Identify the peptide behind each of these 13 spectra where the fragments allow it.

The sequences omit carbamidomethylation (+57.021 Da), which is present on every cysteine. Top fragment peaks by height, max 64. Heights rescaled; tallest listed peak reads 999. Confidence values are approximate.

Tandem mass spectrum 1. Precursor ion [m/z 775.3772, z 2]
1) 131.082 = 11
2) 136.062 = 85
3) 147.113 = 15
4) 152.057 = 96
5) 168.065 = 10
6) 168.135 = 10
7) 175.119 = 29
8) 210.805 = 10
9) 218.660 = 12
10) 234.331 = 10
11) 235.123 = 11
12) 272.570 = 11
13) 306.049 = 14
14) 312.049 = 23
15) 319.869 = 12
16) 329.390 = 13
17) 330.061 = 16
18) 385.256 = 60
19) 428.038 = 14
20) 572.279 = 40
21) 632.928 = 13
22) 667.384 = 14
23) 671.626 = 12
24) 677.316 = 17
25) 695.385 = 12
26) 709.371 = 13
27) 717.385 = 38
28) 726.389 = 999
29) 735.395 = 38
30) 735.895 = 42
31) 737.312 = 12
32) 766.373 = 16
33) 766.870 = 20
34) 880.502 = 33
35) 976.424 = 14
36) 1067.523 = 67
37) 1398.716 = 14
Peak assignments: no assignments
Candidates: no reliable match
Measured neutral mass: 1548.740 Da

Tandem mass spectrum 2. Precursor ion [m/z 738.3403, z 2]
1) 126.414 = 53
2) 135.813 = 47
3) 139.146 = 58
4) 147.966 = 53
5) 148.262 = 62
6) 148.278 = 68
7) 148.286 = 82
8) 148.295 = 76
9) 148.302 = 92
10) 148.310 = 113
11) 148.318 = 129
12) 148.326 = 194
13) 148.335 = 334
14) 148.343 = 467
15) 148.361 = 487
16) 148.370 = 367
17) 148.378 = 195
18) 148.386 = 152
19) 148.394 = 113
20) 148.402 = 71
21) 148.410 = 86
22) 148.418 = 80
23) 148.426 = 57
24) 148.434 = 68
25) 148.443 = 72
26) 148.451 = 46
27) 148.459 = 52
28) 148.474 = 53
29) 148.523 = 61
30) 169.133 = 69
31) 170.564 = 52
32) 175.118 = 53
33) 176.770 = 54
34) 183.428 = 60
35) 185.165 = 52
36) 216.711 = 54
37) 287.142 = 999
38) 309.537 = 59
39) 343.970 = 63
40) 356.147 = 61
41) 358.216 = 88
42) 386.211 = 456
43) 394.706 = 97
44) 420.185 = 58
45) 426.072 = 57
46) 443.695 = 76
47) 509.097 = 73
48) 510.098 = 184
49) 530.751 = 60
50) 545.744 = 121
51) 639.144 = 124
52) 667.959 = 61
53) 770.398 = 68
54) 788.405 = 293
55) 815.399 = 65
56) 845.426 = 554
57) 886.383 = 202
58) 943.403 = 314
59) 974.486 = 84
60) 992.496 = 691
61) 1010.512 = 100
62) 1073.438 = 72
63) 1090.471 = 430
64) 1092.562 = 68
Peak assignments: no assignments
Candidates: not identified
Measured neutral mass: 1474.666 Da

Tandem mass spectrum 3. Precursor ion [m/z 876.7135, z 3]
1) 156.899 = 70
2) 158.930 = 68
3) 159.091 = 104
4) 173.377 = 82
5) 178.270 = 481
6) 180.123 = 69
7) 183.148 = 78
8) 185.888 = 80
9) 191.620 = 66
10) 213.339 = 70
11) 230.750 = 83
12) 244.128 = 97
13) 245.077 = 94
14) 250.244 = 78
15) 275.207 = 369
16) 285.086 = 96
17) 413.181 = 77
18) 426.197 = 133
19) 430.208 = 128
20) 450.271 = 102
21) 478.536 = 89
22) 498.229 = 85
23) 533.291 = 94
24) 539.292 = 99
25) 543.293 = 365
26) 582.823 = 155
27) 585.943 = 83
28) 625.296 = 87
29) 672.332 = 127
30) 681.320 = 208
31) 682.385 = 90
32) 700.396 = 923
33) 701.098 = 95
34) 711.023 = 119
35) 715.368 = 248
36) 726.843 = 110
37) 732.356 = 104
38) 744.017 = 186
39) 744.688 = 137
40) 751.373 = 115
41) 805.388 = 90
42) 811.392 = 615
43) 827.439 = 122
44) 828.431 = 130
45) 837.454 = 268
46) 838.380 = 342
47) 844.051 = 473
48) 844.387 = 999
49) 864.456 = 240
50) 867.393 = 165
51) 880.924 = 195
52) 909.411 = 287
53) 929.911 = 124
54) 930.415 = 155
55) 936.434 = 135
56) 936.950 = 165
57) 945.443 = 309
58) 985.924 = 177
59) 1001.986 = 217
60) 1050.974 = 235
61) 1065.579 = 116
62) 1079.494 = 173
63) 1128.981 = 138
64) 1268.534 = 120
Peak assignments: no assignments
Candidates: unidentified
Measured neutral mass: 2627.119 Da

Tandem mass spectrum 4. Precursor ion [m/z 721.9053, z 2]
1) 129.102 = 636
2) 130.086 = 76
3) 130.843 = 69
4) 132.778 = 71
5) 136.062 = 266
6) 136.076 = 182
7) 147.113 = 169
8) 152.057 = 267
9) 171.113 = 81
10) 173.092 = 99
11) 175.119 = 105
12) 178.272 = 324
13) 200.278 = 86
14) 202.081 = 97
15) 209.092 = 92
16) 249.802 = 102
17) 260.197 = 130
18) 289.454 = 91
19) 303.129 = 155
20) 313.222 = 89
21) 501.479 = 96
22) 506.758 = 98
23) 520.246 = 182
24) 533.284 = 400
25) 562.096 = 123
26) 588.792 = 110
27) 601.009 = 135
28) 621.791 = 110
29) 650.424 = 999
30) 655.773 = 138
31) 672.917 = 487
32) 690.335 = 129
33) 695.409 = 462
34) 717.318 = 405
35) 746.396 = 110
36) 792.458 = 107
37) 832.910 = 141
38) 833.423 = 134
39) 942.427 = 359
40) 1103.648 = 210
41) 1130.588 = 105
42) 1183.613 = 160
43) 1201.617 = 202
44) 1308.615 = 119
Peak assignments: 147.113 y1 +K, 260.197 y2 +L, 650.424 y6, 1130.588 y10, 1201.617 y11 +A, 313.222 b3 +KLA, 1183.613 b11, 129.102 y1-18, 130.086 y1-17, 1103.648 y11-98, 695.409 b7-98, 792.458 b8-98, 672.917 p-98^2+
Candidates:
- KLAALES(+79.97)PPPVLK [high, 99%]
Modified residues: phosphorylation on S7 | Calculated monoisotopic mass: 1441.7946 Da | Measured neutral mass: 1441.796 Da | Stretches of unproven order: K1-L2, A4-S7, P8-V11

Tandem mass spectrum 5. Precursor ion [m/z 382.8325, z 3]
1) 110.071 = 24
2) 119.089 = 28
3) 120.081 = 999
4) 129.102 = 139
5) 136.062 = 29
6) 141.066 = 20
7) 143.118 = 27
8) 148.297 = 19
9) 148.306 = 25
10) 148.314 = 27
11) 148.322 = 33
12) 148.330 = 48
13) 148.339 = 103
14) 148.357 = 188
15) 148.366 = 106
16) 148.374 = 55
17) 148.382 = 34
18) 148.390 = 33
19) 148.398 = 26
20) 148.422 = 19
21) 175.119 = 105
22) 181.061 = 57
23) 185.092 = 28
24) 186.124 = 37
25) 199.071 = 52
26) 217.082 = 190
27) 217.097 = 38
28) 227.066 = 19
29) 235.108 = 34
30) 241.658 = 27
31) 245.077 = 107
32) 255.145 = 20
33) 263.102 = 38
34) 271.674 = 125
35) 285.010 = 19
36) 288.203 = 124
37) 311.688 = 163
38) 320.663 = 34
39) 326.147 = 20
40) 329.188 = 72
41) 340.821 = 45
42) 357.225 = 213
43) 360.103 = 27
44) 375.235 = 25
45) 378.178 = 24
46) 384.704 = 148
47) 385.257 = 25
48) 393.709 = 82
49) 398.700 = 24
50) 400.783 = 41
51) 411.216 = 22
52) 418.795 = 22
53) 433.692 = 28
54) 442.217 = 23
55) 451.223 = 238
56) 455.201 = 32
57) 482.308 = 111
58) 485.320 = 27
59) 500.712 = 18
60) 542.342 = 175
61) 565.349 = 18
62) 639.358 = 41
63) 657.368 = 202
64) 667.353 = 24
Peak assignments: 175.119 y1 +R, 288.203 y2 +I, 455.201 y3 +S(+79.97), 320.663 y5^2+ +GK, 378.178 y6^2+ +D, 263.102 b2 +FD, 357.225 y3-98, 485.320 y4-98, 542.342 y5-98, 271.674 y5-98^2+, 657.368 y6-98, 329.188 y6-98^2+, 393.709 y7-98^2+, 433.692 y7-18^2+, 451.223 y8-98^2+, 235.108 a2, 186.124 int(GK), 217.082 int(DE-28), 227.066 int(DE-18), 245.077 int(DE), 360.103 int(DED), 120.081 imm. F
Candidates:
- FDEDGKS(+79.97)IR [high, 99%]
Modified residues: phosphorylation on S7 | Calculated monoisotopic mass: 1145.4754 Da | Measured neutral mass: 1145.476 Da | Stretches of unproven order: F1-D2, G5-K6

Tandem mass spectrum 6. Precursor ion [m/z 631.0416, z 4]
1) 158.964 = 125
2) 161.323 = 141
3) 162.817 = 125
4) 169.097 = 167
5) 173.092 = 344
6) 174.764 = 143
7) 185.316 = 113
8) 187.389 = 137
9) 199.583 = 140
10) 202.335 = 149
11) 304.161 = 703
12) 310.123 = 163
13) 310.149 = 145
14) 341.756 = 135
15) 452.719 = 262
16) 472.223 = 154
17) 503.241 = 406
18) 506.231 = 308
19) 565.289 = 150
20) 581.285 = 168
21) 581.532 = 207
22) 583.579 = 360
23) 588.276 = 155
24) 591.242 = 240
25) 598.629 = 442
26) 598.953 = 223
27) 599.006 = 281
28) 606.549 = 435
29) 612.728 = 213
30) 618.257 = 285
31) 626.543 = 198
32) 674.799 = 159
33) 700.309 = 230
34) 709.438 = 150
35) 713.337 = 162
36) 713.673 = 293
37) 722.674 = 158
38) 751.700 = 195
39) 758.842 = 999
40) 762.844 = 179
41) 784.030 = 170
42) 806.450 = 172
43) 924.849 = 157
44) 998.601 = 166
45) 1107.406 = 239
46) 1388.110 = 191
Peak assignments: no assignments
Candidates: no confident match
Measured neutral mass: 2520.137 Da

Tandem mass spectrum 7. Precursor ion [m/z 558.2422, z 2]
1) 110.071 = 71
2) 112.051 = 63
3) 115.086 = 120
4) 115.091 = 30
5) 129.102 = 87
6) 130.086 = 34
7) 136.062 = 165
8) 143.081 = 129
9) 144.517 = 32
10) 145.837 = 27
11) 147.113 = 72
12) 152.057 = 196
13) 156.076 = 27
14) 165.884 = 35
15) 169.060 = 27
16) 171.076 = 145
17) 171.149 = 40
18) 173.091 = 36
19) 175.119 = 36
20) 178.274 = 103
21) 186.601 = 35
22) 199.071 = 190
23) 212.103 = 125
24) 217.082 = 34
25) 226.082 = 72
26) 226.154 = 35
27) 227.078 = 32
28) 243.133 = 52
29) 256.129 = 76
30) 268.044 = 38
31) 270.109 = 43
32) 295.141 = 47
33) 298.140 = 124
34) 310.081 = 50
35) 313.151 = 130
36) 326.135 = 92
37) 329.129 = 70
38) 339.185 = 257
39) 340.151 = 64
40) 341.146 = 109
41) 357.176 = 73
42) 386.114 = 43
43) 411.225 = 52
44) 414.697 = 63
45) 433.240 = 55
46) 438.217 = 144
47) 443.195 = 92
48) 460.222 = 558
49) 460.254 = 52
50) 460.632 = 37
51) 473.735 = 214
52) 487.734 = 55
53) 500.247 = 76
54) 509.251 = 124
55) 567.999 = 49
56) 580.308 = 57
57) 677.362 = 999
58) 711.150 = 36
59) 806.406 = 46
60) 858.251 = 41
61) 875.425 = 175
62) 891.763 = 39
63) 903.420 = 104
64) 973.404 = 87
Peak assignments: 147.113 y1 +K, 433.240 y4 +NTA, 580.308 y5 +F, 677.362 y6 +P, 339.185 y6^2+, 806.406 y7 +E, 973.404 y8 +S(+79.97), 143.081 b2 +AA, 310.081 b3 +S(+79.97), 129.102 y1-18, 130.086 y1-17, 875.425 y8-98, 438.217 y8-98^2+, 473.735 y9-98^2+, 212.103 b3-98, 341.146 b4-98, 115.086 a2, 509.251 p-98^2+, 173.091 int(TA), 460.222 int(PFNT)
Candidates:
- AAS(+79.97)EPFNTAK [high, 99%]
Modified residues: phosphorylation on S3 | Calculated monoisotopic mass: 1114.4696 Da | Measured neutral mass: 1114.470 Da | Stretches of unproven order: N7-A9

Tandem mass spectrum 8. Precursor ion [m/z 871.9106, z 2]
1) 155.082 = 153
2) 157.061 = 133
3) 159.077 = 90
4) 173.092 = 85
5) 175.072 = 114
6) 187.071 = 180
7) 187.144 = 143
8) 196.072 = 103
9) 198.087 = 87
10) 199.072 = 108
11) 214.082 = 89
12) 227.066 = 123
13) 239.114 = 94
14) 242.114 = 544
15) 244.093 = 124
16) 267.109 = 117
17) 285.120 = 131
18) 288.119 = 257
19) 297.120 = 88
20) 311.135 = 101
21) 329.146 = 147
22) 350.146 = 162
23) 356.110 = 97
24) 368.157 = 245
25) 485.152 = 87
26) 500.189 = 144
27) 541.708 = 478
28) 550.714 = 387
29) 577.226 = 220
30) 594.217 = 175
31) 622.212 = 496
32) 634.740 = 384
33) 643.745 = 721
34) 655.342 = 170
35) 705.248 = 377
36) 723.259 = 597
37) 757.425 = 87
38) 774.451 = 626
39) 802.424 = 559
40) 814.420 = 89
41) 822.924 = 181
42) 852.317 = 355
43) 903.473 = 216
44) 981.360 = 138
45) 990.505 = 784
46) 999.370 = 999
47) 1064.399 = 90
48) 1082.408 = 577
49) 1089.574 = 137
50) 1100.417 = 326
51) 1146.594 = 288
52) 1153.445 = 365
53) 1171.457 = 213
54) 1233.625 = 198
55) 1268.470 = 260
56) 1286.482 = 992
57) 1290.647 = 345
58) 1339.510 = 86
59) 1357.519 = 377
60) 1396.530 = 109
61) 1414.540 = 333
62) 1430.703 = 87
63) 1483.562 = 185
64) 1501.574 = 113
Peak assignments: 802.424 y7, 903.473 y8 +T, 990.505 y9 +S, 1089.574 y10 +V, 1146.594 y11 +G, 1233.625 y12 +S, 1290.647 y13 +G, 1430.703 y15-98, 655.342 b8-98, 187.144 a2, 822.924 p-98^2+
Candidates:
- TIS(+79.97)AGSGVSTPTMALNR [low, 50%]
- T(+79.97)ISAGSGVSTPTMALNR [low, 50%]
Measured neutral mass: 1741.807 Da

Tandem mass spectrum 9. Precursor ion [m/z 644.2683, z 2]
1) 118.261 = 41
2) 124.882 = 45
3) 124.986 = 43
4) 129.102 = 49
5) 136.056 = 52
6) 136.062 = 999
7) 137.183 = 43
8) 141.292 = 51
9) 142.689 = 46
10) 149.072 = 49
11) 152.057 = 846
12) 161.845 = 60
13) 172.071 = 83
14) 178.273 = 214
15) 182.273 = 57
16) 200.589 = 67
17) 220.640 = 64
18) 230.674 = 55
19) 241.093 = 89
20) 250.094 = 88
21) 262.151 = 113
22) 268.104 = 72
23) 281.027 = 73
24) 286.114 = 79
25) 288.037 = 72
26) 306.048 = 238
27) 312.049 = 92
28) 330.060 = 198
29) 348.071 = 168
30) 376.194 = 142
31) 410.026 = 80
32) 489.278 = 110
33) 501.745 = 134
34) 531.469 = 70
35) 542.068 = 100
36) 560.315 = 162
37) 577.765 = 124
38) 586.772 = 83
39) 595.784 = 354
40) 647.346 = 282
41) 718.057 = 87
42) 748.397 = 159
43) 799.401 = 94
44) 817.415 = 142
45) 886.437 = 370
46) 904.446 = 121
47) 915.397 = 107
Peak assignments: 262.151 y2 +SR, 376.194 y3 +N, 489.278 y4 +L, 560.315 y5 +A, 647.346 y6 +S, 748.397 y7 +T, 915.397 y8 +S(+79.97), 172.071 b3 +GGG, 286.114 b4 +N, 817.415 y8-98, 904.446 y9-98, 268.104 b4-18
Candidates:
- GGGNSS(+79.97)TSALNSR [fairly high, 95%]
Modified residues: phosphorylation on S6 | Calculated monoisotopic mass: 1286.5252 Da | Measured neutral mass: 1286.522 Da | Stretches of unproven order: S12-R13

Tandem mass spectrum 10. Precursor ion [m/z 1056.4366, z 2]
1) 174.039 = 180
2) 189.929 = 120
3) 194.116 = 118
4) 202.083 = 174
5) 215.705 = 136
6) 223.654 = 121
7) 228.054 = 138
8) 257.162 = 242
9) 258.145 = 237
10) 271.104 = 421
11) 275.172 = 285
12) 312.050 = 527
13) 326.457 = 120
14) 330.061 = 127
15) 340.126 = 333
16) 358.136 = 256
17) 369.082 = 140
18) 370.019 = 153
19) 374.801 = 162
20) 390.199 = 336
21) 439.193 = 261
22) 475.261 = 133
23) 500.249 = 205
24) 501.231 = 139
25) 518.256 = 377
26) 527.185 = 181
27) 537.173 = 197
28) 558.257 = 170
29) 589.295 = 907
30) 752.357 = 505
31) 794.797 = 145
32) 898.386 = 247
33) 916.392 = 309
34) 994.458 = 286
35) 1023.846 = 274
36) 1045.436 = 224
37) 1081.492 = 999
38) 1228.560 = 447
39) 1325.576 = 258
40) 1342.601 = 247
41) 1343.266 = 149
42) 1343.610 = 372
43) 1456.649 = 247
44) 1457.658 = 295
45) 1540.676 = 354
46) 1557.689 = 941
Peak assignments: 275.172 y2 +QK, 390.199 y3 +D, 518.256 y4 +Q, 589.295 y5 +A, 752.357 y6 +Y, 994.458 y8 +NQ, 1081.492 y9 +S, 1228.560 y10 +F, 1342.601 y11 +N, 1456.649 y12 +N, 1557.689 y13 +T, 202.083 b2 +SN, 369.082 b3 +S(+79.97), 257.162 y2-18, 258.145 y2-17, 500.249 y4-18, 501.231 y4-17, 1325.576 y11-17, 1540.676 y13-17, 271.104 b3-98, 358.136 b4-98, 537.173 b5-18, 558.257 b6-98, 1343.610 y11 isotope, 1457.658 y12 isotope
Candidates:
- SNS(+79.97)SVTNNFSNQYAQDQK [fairly high, 95%]
Modified residues: phosphorylation on S3 | Calculated monoisotopic mass: 2110.8593 Da | Measured neutral mass: 2110.859 Da | Stretches of unproven order: S1-N2, S4-V5, N11-Q12, Q17-K18

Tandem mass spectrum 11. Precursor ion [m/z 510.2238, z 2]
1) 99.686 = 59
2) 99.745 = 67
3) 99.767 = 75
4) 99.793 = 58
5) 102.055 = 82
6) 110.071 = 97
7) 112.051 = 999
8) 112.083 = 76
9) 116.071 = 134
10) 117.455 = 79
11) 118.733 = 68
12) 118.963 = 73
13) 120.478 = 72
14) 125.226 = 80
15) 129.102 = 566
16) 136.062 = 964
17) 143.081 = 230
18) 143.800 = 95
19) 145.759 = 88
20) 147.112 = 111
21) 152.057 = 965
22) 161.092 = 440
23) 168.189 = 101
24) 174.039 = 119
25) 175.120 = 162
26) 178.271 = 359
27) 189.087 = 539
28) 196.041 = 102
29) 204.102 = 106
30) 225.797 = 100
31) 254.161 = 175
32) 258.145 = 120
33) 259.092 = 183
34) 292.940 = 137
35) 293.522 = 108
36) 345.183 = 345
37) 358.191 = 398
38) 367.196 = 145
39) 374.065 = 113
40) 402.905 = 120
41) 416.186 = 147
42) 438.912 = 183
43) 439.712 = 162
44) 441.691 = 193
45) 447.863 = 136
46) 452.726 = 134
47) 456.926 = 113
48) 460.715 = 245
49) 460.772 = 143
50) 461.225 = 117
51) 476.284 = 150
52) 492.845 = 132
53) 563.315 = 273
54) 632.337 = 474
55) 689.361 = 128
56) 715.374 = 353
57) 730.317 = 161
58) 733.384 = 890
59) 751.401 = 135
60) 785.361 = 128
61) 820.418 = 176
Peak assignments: 175.120 y1 +R, 476.284 y4 +STL, 563.315 y5 +S, 730.317 y6 +S(+79.97), 416.186 y7^2+ +T, 189.087 b2 +TS, 632.337 y6-98, 733.384 y7-98, 367.196 y7-98^2+, 820.418 y8-98, 161.092 a2
Candidates:
- TSTS(+79.97)SSTLR [high, 98%]
Modified residues: phosphorylation on S4 | Calculated monoisotopic mass: 1018.4332 Da | Measured neutral mass: 1018.433 Da | Stretches of unproven order: T1-S2, S6-L8

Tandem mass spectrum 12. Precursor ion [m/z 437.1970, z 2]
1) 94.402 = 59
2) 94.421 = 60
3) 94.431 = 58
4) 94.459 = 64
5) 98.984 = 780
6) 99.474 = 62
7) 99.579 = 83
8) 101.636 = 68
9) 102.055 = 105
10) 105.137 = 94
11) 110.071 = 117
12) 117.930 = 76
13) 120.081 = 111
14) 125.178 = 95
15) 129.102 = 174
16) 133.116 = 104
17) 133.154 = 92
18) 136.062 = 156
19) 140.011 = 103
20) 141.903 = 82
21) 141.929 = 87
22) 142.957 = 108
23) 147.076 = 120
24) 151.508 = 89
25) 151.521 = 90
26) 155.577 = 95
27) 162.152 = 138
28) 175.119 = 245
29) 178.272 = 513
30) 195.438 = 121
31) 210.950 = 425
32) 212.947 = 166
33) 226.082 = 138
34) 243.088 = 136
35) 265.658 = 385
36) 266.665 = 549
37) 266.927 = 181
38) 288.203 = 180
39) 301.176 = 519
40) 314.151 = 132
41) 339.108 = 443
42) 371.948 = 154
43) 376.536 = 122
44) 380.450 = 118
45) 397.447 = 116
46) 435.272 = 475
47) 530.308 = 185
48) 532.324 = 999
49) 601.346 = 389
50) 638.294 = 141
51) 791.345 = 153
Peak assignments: 175.119 y1 +R, 288.203 y2 +L, 435.272 y3 +F, 532.324 y4 +P, 266.665 y4^2+, 601.346 y5-98, 301.176 y5-98^2+, 147.076 a2, 120.081 imm. F
Candidates:
- SSS(+79.97)PFLR [fairly high, 95%]
Modified residues: phosphorylation on S3 | Calculated monoisotopic mass: 872.3793 Da | Measured neutral mass: 872.379 Da | Stretches of unproven order: S1-S3

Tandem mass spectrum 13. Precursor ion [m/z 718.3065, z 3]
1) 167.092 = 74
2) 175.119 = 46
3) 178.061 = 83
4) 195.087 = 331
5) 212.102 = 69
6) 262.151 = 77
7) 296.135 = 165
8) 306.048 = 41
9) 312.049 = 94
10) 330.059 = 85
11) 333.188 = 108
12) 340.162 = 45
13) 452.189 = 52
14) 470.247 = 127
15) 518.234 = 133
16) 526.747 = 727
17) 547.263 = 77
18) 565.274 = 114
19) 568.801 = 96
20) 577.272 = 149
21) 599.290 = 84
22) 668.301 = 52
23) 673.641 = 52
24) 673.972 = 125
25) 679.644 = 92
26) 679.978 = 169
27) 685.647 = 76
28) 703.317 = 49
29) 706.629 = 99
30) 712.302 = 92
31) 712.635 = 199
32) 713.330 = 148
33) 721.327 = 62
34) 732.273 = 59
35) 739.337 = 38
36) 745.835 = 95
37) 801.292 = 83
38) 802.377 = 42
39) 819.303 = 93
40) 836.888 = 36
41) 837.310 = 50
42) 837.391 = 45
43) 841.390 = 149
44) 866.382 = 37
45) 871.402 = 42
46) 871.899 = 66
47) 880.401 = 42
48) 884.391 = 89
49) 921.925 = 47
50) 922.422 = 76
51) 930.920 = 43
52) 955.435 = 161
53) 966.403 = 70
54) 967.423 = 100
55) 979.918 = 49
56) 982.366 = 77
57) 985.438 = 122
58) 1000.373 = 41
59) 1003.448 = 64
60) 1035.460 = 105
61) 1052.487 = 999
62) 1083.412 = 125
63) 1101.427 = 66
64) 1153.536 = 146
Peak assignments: 175.119 y1 +R, 262.151 y2 +S, 333.188 y3 +A, 470.247 y4 +H, 599.290 y5 +E, 713.330 y6 +N, 841.390 y7 +Q, 955.435 y8 +N, 1052.487 y9 +P, 526.747 y9^2+, 1153.536 y10 +T, 577.272 y10^2+, 745.835 y13^2+ +SSY, 802.377 y14^2+ +I, 979.918 y17^2+ +TSS(+79.97), 195.087 b2 +GH, 296.135 b3 +T, 837.310 b8, 1000.373 b9 +Y, 1101.427 b10 +T, 1035.460 y9-17, 518.234 y9-17^2+, 836.888 y15-98^2+, 880.401 y16-98^2+, 930.920 y17-98^2+, 452.189 b5-98, 565.274 b6-98, 732.273 b7-18, 739.337 b8-98, 819.303 b8-18, 982.366 b9-18, 1003.448 b10-98, 1083.412 b10-18, 685.647 p-98^3+, 712.302 p-18^3+, 712.635 p-17^3+, 212.102 int(PN), 340.162 int(PNQ), 837.391 y15-98^2+ isotope
Candidates:
- GHTSS(+79.97)ISSYTPNQNEHASR [medium, 65%]
- GHTS(+79.97)SISSYTPNQNEHASR [very low, 30%]
Measured neutral mass: 2151.898 Da

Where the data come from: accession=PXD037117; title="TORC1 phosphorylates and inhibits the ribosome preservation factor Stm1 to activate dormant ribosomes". Organisms in this study: Saccharomyces cerevisiae and Homo sapiens. Note that the instrument was Orbitrap Fusion Lumos.